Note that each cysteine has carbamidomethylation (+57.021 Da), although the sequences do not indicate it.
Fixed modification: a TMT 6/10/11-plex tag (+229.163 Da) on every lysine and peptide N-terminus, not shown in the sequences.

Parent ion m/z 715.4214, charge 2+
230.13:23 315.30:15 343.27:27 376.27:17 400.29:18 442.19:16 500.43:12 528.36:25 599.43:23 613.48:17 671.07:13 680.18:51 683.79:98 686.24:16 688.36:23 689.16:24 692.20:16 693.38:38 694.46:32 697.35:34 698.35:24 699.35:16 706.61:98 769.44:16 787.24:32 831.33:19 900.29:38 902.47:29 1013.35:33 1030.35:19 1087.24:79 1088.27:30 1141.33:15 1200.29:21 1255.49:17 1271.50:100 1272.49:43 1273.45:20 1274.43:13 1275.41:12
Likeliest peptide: LGGAASTLLQNR
Confidence: very strong, 99%
Modified residues: only the fixed ones
Molecular formula: C58[13C]4H109N18[15N]O19
Error: +2.2 ppm
Cleavages seen: 10 of 11
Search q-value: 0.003
Source protein: 2-hydroxyacyl-CoA lyase 2 (ILVBL, A1L0T0)
Organism: Homo sapiens
Neutral mass: 1428.828 Da
Residues whose order the peaks leave open: G3-A4
Peaks accounted for:
- 315.30: a1
- 343.27: b1
- 400.29: b2
- 528.36: b4
- 599.43: b5
- 686.24: b6
- 706.61: precursor-18(2+)
- 769.44: b7-18
- 787.24: b7
- 831.33: y7
- 900.29: b8
- 902.47: y8
- 1013.35: b9
- 1030.35: y10
- 1087.24: y11
- 1088.27: y11 M+1
- 1141.33: b10
- 1255.49: b11

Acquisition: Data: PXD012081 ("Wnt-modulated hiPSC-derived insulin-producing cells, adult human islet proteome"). The analysed material came from Homo sapiens. The sample: run type: fraction series; material: hiPSC-derived pancreatic endocrine cells and adult pancreatic islets (mixed in TMT pool); extract: basic pH reversed-phase peptide fraction. The protease here was trypsin. Tandem mass spectra were obtained on Orbitrap Fusion by means of CID fragmentation. Fragment tolerance: 0.5 m/z.